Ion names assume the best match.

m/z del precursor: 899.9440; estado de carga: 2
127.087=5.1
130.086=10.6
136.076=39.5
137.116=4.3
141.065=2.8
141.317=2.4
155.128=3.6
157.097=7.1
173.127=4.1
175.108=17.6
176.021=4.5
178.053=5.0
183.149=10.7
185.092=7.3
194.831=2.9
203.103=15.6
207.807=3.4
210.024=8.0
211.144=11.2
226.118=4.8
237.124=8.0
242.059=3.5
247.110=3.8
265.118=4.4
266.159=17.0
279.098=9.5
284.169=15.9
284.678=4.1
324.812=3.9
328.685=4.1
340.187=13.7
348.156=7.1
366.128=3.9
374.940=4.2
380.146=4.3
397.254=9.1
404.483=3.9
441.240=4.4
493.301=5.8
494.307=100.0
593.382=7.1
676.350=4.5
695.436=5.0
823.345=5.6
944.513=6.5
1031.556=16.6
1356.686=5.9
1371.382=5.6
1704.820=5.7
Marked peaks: 155.128 y1 +K[+8.0142]; 284.169 y2 +E; 397.254 y3 +L; 494.307 y4 +P; 593.382 y5 +V; 944.513 y8 +SYT; 1031.556 y9 +S; 203.103 b2 +TT; 137.116 y1-H2O; 266.159 y2-H2O; 185.092 b2-H2O; 348.156 b3-H2O; 175.108 a2; 183.149 internal PL-CO; 211.144 internal PL; 237.124 internal TY-CO; 247.110 internal TY-H2O; 265.118 internal TY; 279.098 internal YD; 340.187 internal PLE; 366.128 internal YDS; 380.146 internal TYD; 136.076 imm(Y)
Suggested sequence: TTYDSSLSSYTVPLEK[+8.0142]
Estimated confidence: 0.99
Other candidates: none in contention
Chemical formula: C73[13C]6H123N15[15N]2O30 | Precursor mass error: -1.6 ppm | Source protein: Ataxin-2-like protein (ATXN2L, Q8WWM7) | Organism: Homo sapiens | Precursor neutral mass: 1797.873 Da | Residues the ladder does not order: Y3-L7, S9-T11

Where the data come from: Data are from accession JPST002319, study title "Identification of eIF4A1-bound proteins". The analysed material came from Homo sapiens. The study identifies proteins bound to the translation initiation factor eIF4A1 in HEK293 cells. Lysates from unlabelled naive cells and heavy-labelled cells expressing SBP-tagged eIF4A1 were subjected to streptavidin pulldown and pooled for a single SILAC LC-MS/MS analysis. SILAC labelling (light naive, heavy SBP-eIF4A1); streptavidin pulldown from lysates; pulldowns pooled; LC-MS/MS on Q Exactive. Sample details: strain: HEK293; material: cells; extract: streptavidin pulldown; silac mix: light naive cells vs heavy SBP-tagged eIF4A1-expressing cells. Protease for the digest: trypsin. Source instrument: Q Exactive.